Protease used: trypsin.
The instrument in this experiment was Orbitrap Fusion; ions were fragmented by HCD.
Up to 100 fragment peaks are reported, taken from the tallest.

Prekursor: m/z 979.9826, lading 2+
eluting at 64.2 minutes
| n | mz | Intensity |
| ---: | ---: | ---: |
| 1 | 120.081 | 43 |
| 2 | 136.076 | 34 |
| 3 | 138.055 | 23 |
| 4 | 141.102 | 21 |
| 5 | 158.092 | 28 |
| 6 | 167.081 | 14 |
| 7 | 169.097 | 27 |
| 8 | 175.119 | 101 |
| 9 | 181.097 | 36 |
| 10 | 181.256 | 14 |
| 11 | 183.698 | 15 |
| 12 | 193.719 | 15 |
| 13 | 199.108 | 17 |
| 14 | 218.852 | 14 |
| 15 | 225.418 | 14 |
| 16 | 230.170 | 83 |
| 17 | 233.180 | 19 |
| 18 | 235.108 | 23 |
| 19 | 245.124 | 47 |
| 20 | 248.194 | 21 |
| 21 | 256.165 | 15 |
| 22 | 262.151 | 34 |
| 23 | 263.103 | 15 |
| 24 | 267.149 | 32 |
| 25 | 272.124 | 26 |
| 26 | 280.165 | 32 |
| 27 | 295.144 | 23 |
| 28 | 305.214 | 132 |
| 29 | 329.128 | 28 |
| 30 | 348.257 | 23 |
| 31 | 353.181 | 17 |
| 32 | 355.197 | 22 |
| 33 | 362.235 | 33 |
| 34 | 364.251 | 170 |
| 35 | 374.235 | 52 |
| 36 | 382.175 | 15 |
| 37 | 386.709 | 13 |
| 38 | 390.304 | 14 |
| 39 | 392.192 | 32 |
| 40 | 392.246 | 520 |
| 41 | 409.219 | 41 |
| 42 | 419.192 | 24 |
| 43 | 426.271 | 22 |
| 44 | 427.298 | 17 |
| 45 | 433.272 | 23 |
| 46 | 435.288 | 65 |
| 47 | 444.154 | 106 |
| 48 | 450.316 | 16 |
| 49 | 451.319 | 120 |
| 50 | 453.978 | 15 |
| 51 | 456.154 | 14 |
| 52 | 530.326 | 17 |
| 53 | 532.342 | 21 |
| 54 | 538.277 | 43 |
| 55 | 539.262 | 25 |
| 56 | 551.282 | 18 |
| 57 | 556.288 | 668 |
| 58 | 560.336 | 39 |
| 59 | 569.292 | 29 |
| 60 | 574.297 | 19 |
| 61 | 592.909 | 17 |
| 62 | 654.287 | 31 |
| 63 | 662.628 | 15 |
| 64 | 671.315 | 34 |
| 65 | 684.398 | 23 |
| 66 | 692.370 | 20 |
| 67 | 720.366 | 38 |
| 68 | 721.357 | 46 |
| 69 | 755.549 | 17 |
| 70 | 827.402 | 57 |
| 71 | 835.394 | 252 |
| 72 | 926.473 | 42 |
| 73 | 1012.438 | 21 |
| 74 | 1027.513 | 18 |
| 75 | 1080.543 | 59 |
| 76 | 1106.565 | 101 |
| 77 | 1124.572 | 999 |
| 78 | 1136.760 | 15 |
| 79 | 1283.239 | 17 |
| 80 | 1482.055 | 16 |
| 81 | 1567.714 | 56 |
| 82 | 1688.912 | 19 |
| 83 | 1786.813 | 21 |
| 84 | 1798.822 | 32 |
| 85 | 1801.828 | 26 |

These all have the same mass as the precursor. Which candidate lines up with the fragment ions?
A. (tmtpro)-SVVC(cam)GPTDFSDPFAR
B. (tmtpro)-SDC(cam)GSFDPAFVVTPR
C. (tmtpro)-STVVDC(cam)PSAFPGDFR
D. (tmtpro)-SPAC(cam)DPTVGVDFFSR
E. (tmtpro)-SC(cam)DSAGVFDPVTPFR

Answer: D ((tmtpro)-SPAC(cam)DPTVGVDFFSR). Ion matches (b and y): 3 for A, 3 for B, 3 for C, 14 for D and 3 for E.

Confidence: very strong
Identified fragments: 175.12 = y1 | 262.15 = y2 | 409.22 = y3 | 556.29 = y4 | 671.32 = y5 | 827.40 = y7 | 926.47 = y8 | 1027.51 = y9 | 1124.57 = y10 | 1567.71 = y14 | 392.25 = b1 | 560.34 = b3 | 720.37 = b4 | 835.39 = b5 | 158.09 = y1-NH3 | 245.12 = y2-NH3 | 392.19 = y3-NH3 | 538.28 = y4-H2O | 539.26 = y4-NH3 | 654.29 = y5-NH3 | 1106.57 = y10-H2O | 364.25 = a1 | 532.34 = a3 | 692.37 = a4 | 141.10 = internal PA-CO | 169.10 = internal PA | 181.10 = internal PT-H2O | 199.11 = internal PT | 235.11 = internal FS | 256.17 = internal VGV | 263.10 = internal DF | 267.15 = internal FF-CO | 272.12 = internal GVD | 295.14 = internal FF | 329.13 = internal PAC(cam) | 355.20 = internal PTVG | 382.18 = internal FFS | 419.19 = internal GVDF | 444.15 = internal PAC(cam)D | 569.29 = internal PTVGVD | 120.08 = imm(F) | 305.21 = cleaved tag